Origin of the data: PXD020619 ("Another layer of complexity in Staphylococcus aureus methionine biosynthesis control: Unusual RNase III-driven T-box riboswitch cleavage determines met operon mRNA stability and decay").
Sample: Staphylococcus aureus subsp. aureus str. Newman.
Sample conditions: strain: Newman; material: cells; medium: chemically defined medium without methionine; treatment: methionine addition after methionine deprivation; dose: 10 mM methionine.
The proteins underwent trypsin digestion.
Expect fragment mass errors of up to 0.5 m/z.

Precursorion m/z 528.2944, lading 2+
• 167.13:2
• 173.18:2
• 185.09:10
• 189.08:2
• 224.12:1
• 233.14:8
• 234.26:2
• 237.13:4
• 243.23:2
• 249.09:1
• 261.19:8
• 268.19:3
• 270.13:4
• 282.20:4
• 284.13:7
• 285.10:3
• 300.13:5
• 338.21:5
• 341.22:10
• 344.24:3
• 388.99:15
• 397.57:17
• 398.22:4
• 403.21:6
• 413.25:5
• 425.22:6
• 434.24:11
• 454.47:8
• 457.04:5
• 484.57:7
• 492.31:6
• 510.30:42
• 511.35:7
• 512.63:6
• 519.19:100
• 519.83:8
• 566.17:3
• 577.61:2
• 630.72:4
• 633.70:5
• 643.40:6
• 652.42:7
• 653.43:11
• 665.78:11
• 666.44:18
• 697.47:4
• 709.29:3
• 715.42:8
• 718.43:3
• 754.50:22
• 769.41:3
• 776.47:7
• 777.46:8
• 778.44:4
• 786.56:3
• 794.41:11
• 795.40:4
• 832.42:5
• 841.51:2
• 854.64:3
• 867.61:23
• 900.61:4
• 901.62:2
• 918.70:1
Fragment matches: 270.13 is y(2) +DK[+8.0142], 341.22 is y(3) +A, 454.47 is y(4) +L, 653.43 is y(6) +QA, 754.50 is y(7) +T, 867.61 is y(8) +L, 434.24 is y(8)(2+), 403.21 is b(4), 715.42 is b(7) +QAL, 786.56 is b(8) +A, 284.13 is b(3)-18, 697.47 is b(7)-18, 769.41 is b(8)-17, 519.19 is precursor-18(2+)
Ranked matches:
1. STLTQALADK[+8.0142] | 99%
PTMs: a heavy SILAC label on K10; Elemental formula: C38[13C]6H78N10[15N]2O17; Monoisotopic mass: 1054.5750 Da; Matched intensity: 42%; Cleavages seen: 6 of 9; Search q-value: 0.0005; Protein: Uncharacterized protein (NWMN_0518, A0A0H3K765); Position in protein: 23-32; Residues the ladder does not order: S1-T2, Q5-A6, D9-K10